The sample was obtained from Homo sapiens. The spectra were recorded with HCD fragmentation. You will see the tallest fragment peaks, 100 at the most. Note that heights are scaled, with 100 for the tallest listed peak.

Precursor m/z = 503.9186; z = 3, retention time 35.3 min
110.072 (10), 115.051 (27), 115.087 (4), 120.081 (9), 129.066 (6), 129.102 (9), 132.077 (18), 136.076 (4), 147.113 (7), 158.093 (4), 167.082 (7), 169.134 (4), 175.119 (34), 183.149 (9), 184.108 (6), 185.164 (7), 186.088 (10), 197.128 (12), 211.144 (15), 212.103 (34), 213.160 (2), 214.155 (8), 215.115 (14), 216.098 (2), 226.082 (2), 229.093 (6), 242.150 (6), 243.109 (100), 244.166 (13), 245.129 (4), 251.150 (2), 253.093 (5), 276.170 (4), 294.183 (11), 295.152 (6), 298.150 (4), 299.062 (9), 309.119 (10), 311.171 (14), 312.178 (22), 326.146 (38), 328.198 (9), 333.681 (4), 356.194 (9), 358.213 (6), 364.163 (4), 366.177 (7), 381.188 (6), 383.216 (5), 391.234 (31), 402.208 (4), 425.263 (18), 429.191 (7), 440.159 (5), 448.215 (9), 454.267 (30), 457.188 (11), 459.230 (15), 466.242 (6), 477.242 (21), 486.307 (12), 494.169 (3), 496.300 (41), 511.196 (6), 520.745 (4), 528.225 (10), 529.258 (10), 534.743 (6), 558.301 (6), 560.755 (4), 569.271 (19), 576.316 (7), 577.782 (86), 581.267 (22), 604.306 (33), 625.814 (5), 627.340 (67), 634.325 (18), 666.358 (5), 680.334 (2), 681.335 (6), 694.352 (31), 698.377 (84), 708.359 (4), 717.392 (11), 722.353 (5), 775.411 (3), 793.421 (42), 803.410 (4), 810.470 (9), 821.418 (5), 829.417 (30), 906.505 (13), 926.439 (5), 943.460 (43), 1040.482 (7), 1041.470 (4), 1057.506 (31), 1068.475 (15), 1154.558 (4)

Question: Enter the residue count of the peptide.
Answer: Peptide length = 14 residues.

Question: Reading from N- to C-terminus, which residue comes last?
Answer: Arginine (R).

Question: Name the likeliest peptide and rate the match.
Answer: GGQLPNNMAMALHR
ID confidence: firm
Lower-ranked matches: n/a

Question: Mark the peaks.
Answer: H immonium 110.072, b2 115.051, y1-NH3 158.093, y1 175.119, int LP-CO 183.149, int PN-CO 184.108, int GQ 186.088, int LP 211.144, int PN 212.103, int QL-CO 214.155, a3 215.115, b3-NH3 226.082, int NN 229.093, int QL 242.150, b3 243.109, int LH 251.150, y2-NH3 295.152, y2 312.178, int PNN 326.146, a4 328.198, b4 356.194, y3 425.263, int PNNM 457.188, y4 496.300, y9-NH3 2+ 520.745, int PNNMA 528.225, y9 2+ 529.258, y10-NH3 2+ 569.271, y10 2+ 577.782, y11-NH3 2+ 625.814, y5 627.340, y11 2+ 634.325, b7 681.335, y6 698.377, y7 829.417, y8-NH3 926.439, y8 943.460, y9-NH3 1040.482, y9 1057.506, y10 1154.558

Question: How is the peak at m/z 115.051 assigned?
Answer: Ion b2 is the peak at m/z 115.051: the first 2 residues (GG), charge 1+.

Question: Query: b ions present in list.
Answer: b2, b3, b4 and b7.

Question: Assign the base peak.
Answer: The ion observed at m/z 243.109 is b3. It represents the first 3 residues (GGQ), charge 1+.